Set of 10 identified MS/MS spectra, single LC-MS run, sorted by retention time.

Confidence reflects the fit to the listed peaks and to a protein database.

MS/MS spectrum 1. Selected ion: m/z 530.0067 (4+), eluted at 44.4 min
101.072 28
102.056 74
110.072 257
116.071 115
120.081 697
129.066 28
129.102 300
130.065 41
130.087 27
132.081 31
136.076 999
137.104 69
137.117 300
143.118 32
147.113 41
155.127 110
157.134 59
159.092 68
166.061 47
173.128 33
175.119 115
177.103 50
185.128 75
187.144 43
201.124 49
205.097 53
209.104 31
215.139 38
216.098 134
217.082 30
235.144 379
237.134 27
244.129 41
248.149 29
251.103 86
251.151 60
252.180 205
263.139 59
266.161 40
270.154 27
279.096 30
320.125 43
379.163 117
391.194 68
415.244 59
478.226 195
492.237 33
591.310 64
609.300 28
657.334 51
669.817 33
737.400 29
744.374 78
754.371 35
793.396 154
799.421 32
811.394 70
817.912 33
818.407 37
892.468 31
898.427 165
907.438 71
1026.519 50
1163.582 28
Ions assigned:
- y1 +R, 175.119
- y3 +SE, 391.194
- y4 +S, 478.226
- y5 +L, 591.310
- y6 +Y, 754.371
- y7 +G, 811.394
- y8 +S, 898.427
- y9 +K, 1026.519
- y10 +H, 1163.582
- y14++, 817.912
- b2 +FG, 205.097
- b3 +D, 320.125
- a2, 177.103
- internal LS-CO, 173.128
- internal LS, 201.124
- internal SE, 217.082
- internal VH, 237.134
- internal N(+0.98)K, 244.129
- internal DY-CO, 251.103
- internal HK, 266.161
- internal DY, 279.096
- imm E, 102.056
- imm H, 110.072
- imm F, 120.081
- imm Y, 136.076
- y14++ isotope, 818.407
Peptide call: FGDYN(+0.98)KEVHKSGYLSSER
Conf.: 98%
Elemental formula: C93H137N25O32
Calculated monoisotopic mass: 2115.9861 Da
Backbone bonds with an ion: 12 of 17

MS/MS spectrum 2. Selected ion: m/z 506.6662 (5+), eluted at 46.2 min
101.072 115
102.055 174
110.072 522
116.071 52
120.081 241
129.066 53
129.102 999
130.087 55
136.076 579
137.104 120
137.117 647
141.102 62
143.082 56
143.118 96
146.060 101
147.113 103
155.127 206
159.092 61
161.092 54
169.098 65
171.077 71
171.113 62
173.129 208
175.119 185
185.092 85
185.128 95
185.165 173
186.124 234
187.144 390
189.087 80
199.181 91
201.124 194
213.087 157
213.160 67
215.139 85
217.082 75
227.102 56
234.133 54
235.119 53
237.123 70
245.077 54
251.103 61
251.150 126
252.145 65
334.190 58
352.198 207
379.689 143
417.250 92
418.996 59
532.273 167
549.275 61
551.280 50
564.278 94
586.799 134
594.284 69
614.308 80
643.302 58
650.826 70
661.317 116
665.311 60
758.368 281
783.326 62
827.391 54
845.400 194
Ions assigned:
- y1 +R, 175.119
- y3 +LE, 417.250
- y4 +D, 532.273
- y5 +E, 661.317
- y6 +P, 758.368
- y6++, 379.689
- y7 +S, 845.400
- y10++ +AGK, 551.280
- y11++ +A, 586.799
- y12++ +Q, 650.826
- b2 +GK, 186.124
- y5-H2O, 643.302
- y7-H2O, 827.391
- b2-NH3, 169.098
- imm Q, 101.072
- imm E, 102.055
Peptide call: GKSTEEARKELQAAGKSPEDLER
Conf.: 90%
Elemental formula: C104H177N33O40
Calculated monoisotopic mass: 2528.2831 Da
Backbone bonds with an ion: 10 of 22

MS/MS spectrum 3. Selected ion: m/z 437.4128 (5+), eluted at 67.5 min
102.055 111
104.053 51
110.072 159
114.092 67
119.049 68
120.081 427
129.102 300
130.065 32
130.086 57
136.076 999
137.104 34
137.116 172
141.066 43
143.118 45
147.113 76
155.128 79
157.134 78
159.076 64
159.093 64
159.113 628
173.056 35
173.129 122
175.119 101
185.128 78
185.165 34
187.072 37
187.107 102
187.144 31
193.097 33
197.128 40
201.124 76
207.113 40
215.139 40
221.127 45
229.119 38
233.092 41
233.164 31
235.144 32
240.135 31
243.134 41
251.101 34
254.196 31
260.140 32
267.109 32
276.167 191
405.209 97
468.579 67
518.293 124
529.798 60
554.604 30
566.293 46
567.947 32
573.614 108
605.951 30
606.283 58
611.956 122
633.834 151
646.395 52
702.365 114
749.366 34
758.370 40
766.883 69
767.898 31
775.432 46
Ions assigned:
- y1 +R, 175.119
- y2 +T, 276.167
- y3 +E, 405.209
- y4 +L, 518.293
- y6 +EK, 775.432
- y10++, 633.834
- y11++ +H, 702.365
- y11+++, 468.579
- y12++ +E, 766.883
- y13+++ +E, 554.604
- y14+++ +G, 573.614
- y15+++ +D, 611.956
- b2 +SV, 187.107
- y12-NH3++, 758.370
- a2, 159.113
- internal GE-CO, 159.076
- internal DG, 173.056
- internal GE, 187.072
- internal LE-CO, 215.139
- internal LE, 243.134
- internal EH, 267.109
- imm E, 102.055
- imm M, 104.053
- imm H, 110.072
- imm F, 120.081
- imm Y, 136.076
Peptide call: SVYDGEEHGRFMEKLETR
Conf.: 99%
Elemental formula: C93H143N27O32S
Calculated monoisotopic mass: 2182.0113 Da
Backbone bonds with an ion: 12 of 17

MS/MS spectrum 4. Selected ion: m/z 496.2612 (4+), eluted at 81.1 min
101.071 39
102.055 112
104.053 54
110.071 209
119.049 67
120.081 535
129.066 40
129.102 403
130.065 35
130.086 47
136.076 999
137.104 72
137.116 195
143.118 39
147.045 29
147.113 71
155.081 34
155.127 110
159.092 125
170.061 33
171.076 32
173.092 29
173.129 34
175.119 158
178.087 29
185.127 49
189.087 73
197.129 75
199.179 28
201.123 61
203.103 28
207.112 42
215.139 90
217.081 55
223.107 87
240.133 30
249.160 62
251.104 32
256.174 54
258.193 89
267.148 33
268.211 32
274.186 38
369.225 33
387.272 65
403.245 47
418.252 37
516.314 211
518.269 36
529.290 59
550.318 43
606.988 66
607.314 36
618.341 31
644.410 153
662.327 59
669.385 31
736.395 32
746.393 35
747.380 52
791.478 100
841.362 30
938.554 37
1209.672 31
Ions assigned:
- y1 +R, 175.119
- y2 +V, 274.186
- y3 +L, 387.272
- y4 +E, 516.314
- y5 +K, 644.410
- y6 +F, 791.478
- y7 +F, 938.554
- y10 +EAA, 1209.672
- y11++ +K, 669.385
- y15+++, 606.988
- b2 +YS, 251.104
- a2, 223.107
- internal SE-CO, 189.087
- internal SE, 217.081
- imm Q, 101.071
- imm E, 102.055
- imm H, 110.071
- imm F, 120.081
- imm Y, 136.076
Peptide call: YSEQHKEAAFFKELVR
Conf.: 99%
Elemental formula: C91H136N24O26
Calculated monoisotopic mass: 1981.0058 Da
Backbone bonds with an ion: 11 of 15

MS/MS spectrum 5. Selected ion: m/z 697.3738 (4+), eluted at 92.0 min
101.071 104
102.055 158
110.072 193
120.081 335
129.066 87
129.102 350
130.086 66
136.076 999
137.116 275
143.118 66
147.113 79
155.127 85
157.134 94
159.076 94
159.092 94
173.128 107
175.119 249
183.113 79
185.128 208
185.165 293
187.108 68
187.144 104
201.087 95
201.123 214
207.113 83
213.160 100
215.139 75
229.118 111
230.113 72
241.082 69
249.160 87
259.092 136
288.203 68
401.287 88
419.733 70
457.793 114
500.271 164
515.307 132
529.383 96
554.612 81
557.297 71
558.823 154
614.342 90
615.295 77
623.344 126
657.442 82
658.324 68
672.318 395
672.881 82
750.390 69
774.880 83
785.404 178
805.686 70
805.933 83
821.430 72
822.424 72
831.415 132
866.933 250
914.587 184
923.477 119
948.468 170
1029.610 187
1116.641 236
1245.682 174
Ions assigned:
- y1 +R, 175.119
- y2 +I, 288.203
- y3 +L, 401.287
- y4 +K, 529.383
- y5 +Q, 657.442
- y8 +GSL, 914.587
- y8++, 457.793
- y9 +N(+0.98), 1029.610
- y9++, 515.307
- y10 +S, 1116.641
- y10++, 558.823
- y11 +E, 1245.682
- y11++, 623.344
- y12++ +V, 672.881
- b2 +LV, 213.160
- y11-H2O++, 614.342
- b8-H2O++, 419.733
- a2, 185.165
- internal GA, 129.066
- internal TG, 159.076
- internal VT-CO, 173.128
- internal VT-H2O, 183.113
- internal SV, 187.108
- internal AE, 201.087
- internal VT, 201.123
- internal EV, 229.118
- internal TGA, 230.113
- internal EE-H2O, 241.082
- internal EE, 259.092
- imm Q, 101.071
- imm E, 102.055
- imm H, 110.072
- imm Y, 136.076
Peptide call: LVKGHAYSVTGAEEVESN(+0.98)GSLQKLIR
Conf.: 90%
Elemental formula: C121H200N34O41
Calculated monoisotopic mass: 2785.4610 Da
Backbone bonds with an ion: 11 of 25

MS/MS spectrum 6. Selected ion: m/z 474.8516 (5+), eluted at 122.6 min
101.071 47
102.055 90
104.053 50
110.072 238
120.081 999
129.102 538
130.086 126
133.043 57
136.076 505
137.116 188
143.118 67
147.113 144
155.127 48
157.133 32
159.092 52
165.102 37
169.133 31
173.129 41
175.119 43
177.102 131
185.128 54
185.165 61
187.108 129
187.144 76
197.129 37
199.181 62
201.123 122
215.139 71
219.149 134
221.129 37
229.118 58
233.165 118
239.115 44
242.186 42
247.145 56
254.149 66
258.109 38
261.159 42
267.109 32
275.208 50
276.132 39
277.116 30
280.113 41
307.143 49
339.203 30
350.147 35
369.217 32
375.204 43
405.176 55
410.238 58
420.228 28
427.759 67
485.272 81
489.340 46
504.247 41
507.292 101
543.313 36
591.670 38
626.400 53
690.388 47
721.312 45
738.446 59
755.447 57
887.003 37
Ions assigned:
- y1 +K, 147.113
- y2 +K, 275.208
- y4 +TI, 489.340
- y5 +H, 626.400
- y6 +E, 755.447
- y7++ +V, 427.759
- y8++ +D, 485.272
- b2 +VF, 247.145
- b3 +Q, 375.204
- b4 +E, 504.247
- y1-H2O, 129.102
- y1-NH3, 130.086
- y6-H2O++, 369.217
- a2, 219.149
- internal TI-CO, 187.144
- internal TI-H2O, 197.129
- internal VE-CO, 201.123
- internal TI, 215.139
- internal VE, 229.118
- internal FI-CO, 233.165
- internal HT, 239.115
- internal IK, 242.186
- internal QE, 258.109
- internal FI, 261.159
- internal EH, 267.109
- internal EF, 277.116
- internal FQE, 405.176
- imm Q, 101.071
- imm E, 102.055
- imm M, 104.053
- imm H, 110.072
- imm F, 120.081
- imm Y, 136.076
Peptide call: VFQEFIKMTNYDVEHTIKK
Conf.: 99%
Elemental formula: C109H168N26O31S
Calculated monoisotopic mass: 2369.2090 Da
Backbone bonds with an ion: 10 of 18

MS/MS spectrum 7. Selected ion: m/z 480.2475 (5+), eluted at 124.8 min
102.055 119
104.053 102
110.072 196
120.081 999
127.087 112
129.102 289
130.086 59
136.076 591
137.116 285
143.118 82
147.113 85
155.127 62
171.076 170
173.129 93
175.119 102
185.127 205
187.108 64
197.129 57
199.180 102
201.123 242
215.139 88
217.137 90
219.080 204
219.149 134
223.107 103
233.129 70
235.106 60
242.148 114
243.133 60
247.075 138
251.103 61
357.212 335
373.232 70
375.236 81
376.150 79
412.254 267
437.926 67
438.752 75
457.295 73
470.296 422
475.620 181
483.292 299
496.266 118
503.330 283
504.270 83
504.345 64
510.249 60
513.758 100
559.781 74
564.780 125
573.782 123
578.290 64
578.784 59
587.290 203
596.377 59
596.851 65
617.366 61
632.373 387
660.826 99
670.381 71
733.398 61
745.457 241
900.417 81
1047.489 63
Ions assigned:
- y1 +K, 147.113
- y4 +SIR, 503.330
- y5 +E, 632.373
- y6 +L, 745.457
- y6++, 373.232
- y7++ +M, 438.752
- y8++ +D, 496.266
- b9++, 573.782
- y1-H2O, 129.102
- y1-NH3, 130.086
- b9-H2O++, 564.780
- a2, 219.149
- internal PYD, 376.150
- imm E, 102.055
- imm M, 104.053
- imm F, 120.081
- imm Y, 136.076
Peptide call: VFDRYKSYSPYDMLESIRK
Conf.: 90%
Elemental formula: C109H165N27O32S
Calculated monoisotopic mass: 2396.1835 Da
Backbone bonds with an ion: 7 of 18

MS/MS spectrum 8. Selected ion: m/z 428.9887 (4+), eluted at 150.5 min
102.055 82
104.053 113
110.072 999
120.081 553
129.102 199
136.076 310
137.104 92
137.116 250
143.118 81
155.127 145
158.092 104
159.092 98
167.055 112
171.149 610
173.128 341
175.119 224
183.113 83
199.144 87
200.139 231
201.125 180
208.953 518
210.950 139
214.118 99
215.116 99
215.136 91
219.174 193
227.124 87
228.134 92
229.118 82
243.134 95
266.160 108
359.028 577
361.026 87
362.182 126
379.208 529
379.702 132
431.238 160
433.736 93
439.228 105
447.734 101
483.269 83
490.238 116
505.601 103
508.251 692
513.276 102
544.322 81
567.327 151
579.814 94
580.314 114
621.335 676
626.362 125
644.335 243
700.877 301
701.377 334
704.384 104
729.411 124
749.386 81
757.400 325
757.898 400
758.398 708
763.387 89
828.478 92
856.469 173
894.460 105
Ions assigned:
- y1 +R, 175.119
- y3 +FG, 379.208
- y4 +E, 508.251
- y5 +L, 621.335
- y6 +H, 758.398
- y6++, 379.702
- y9++ +RLM, 579.814
- y10++ +E, 644.335
- y11++ +L, 700.877
- y12++ +N, 757.898
- y12+++, 505.601
- b2 +VV, 199.144
- y1-NH3, 158.092
- y2-NH3, 215.116
- y3-NH3, 362.182
- y4-H2O, 490.238
- y12-NH3++, 749.386
- a2, 171.149
- internal NL-CO, 200.139
- internal VN, 214.118
- internal NL, 228.134
- internal LE, 243.134
- internal NLER, 513.276
- imm E, 102.055
- imm M, 104.053
- imm H, 110.072
- imm F, 120.081
- y9++ isotope, 580.314
- y11++ isotope, 701.377
Peptide call: VVNLERLMHLEFGR
Conf.: 99%
Elemental formula: C76H125N23O20S
Calculated monoisotopic mass: 1711.9192 Da
Backbone bonds with an ion: 9 of 13

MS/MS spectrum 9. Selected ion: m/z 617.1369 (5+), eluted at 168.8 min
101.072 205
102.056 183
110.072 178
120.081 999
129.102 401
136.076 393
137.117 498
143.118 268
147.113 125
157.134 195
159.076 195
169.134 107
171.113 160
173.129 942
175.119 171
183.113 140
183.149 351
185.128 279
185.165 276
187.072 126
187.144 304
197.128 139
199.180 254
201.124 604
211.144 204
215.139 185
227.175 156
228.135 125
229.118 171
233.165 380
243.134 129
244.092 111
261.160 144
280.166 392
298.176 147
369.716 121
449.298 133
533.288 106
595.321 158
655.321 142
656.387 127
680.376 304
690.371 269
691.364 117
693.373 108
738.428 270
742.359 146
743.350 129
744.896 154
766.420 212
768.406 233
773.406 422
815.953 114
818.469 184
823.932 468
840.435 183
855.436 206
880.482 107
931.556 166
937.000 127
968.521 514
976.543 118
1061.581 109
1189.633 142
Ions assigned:
- y1 +K, 147.113
- y5, 690.371
- y6 +K, 818.469
- y7 +L, 931.556
- y9 +EE, 1189.633
- y9++, 595.321
- y11++ +GI, 680.376
- y12++ +E, 744.896
- y13++ +G, 773.406
- y14++ +T, 823.932
- b2 +TV, 201.124
- b6, 742.359
- b7 +I, 855.436
- b8 +I, 968.521
- b9++ +P, 533.288
- y1-H2O, 129.102
- b2-H2O, 183.113
- a2, 173.129
- internal AV-CO, 143.118
- internal SA, 159.076
- internal AV, 171.113
- internal IP-CO, 183.149
- internal GE, 187.072
- internal II-CO, 199.180
- internal IP, 211.144
- internal IE-CO, 215.139
- internal II, 227.175
- internal VE, 229.118
- internal IE, 243.134
- internal GEG, 244.092
- internal PIS-H2O, 280.166
- internal PIS, 298.176
- imm Q, 101.072
- imm E, 102.056
- imm H, 110.072
- imm F, 120.081
Peptide call: TVEFQHIIPISAVTGEGIEELKNC(+57.02)IRK
Conf.: 99%
Elemental formula: C136H225N37O42S
Calculated monoisotopic mass: 3080.6329 Da
Backbone bonds with an ion: 14 of 26

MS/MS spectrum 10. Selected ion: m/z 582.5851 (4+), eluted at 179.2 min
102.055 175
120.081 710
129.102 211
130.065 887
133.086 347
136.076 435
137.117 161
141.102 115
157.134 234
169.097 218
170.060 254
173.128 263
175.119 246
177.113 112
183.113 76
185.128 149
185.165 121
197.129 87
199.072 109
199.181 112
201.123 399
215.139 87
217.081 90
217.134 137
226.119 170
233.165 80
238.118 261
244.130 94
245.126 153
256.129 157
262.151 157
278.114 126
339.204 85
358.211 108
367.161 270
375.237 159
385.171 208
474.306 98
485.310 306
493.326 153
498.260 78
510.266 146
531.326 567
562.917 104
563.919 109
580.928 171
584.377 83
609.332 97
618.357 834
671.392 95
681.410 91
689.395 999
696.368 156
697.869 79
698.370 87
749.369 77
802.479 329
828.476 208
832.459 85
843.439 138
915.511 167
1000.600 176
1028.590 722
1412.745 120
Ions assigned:
- y1 +R, 175.119
- y2 +S, 262.151
- y3 +L, 375.237
- y4 +V, 474.306
- y5 +G, 531.326
- y6 +S, 618.357
- y7 +A, 689.395
- y8 +L, 802.479
- b2 +LS, 201.123
- b10, 1028.590
- b14, 1412.745
- y2-NH3, 245.126
- y3-NH3, 358.211
- b2-H2O, 183.113
- b14-H2O++, 697.869
- b14-NH3++, 698.370
- a2, 173.128
- a10, 1000.600
- internal AP-CO, 141.102
- internal LA-CO, 157.134
- internal AP, 169.097
- internal LA, 185.128
- internal PV, 197.129
- internal SE-H2O, 199.072
- internal SE, 217.081
- internal SGV-H2O, 226.119
- internal PAS-H2O, 238.118
- internal SGV, 244.130
- internal PAS, 256.129
- internal PASE, 385.171
- internal PASEL, 498.260
- imm E, 102.055
- imm F, 120.081
Peptide call: LSFSGLRAPVPASELLASGVLSR
Conf.: 99%
Elemental formula: C104H175N29O31
Calculated monoisotopic mass: 2326.3009 Da
Backbone bonds with an ion: 11 of 22

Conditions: Biological source: Homo sapiens. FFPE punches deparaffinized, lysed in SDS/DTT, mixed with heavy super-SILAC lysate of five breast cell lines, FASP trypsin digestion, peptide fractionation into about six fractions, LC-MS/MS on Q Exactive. Conditions of this sample: material: breast tumour tissue (FFPE) spiked with super-SILAC mix. Protease: trypsin. Peptide fragmentation: HCD.